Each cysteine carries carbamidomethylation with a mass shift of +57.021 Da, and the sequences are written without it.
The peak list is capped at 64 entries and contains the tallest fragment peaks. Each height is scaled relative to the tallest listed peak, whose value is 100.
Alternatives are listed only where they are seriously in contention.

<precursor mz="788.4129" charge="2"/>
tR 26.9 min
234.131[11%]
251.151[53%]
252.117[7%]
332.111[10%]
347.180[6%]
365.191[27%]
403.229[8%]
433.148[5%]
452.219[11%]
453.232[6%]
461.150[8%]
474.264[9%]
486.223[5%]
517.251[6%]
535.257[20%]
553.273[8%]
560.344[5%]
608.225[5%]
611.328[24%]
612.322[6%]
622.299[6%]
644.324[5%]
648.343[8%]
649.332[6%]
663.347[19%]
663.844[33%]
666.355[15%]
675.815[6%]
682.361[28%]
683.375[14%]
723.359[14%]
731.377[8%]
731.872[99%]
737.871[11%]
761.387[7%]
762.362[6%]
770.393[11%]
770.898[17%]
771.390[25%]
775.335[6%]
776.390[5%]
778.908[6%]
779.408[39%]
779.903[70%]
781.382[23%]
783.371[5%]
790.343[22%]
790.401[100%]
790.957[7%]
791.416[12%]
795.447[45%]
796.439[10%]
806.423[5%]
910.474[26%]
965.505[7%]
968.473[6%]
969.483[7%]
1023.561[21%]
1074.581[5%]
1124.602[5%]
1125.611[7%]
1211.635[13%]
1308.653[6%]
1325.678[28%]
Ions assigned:
  403.229 y3 +LDR
  474.264 y4 +A
  611.328 y5 +H
  682.361 y6 +A
  795.447 y7 +L
  910.474 y8 +D
  1023.561 y9 +L
  1124.602 y10 +T
  1211.635 y11 +S
  1325.678 y12 +N
  663.347 y12(2+)
  731.872 y13(2+) +H
  251.151 b2 +LH
  365.191 b3 +N
  452.219 b4 +S
  553.273 b5 +T
  666.355 b6 +L
  781.382 b7 +D
  965.505 b9 +LA
  1308.653 y12-NH3
  723.359 y13-NH3(2+)
  347.180 b3-H2O
  535.257 b5-H2O
  648.343 b6-H2O
  649.332 b6-NH3
  779.408 precursor-H2O(2+)
  779.903 precursor-NH3(2+)
Peptide matches:
1. LHNSTLDLAHALDR, 99%
Elemental formula: C67H110N22O22
Intensity explained: 60%
Order taken from the database: L12-R14

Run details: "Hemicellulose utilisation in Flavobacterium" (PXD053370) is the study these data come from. Organism: Flavobacterium sp. F52. Recorded for this sample: strain: DSM2064 (UW101); material: whole cells; medium: minimal A medium with xyloglucan. The protease here was trypsin. For these measurements the instrument was Orbitrap Fusion.